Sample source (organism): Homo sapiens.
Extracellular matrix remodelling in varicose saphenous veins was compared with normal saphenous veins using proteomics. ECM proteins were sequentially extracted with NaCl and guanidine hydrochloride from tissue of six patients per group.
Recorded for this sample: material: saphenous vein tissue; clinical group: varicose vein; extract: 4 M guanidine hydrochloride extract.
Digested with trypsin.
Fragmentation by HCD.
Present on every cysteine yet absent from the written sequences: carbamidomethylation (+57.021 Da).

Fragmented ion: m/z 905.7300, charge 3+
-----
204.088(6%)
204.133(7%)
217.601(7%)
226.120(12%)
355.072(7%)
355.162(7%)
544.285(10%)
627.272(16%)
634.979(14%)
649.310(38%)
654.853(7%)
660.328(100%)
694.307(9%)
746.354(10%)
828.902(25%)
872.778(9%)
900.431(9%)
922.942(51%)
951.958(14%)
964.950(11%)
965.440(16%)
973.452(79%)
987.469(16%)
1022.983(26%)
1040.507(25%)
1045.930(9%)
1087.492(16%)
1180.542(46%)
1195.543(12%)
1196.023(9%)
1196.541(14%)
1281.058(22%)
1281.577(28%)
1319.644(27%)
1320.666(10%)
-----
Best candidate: GPAEGEEAEPADRSQESSTLEGGPSAR selected as M+1
Match probability: 90%
Modifications: none
Formula: C108H172N34O48
Protein match: Protein phosphatase 1 regulatory subunit 12C (PPP1R12C, Q9BZL4)
Observed mass: 2714.168 Da (M+1 peak)
Stretches of unproven order: G1-A3, G5-E6, P10-E21, G22-R27
Ion assignments: 544.285 y6 | 922.942 y18(2+) | 987.469 y19(2+) | 1022.983 y20(2+) | 1087.492 y21(2+) | 1180.542 y23(2+) | 226.120 b3 | 355.162 b4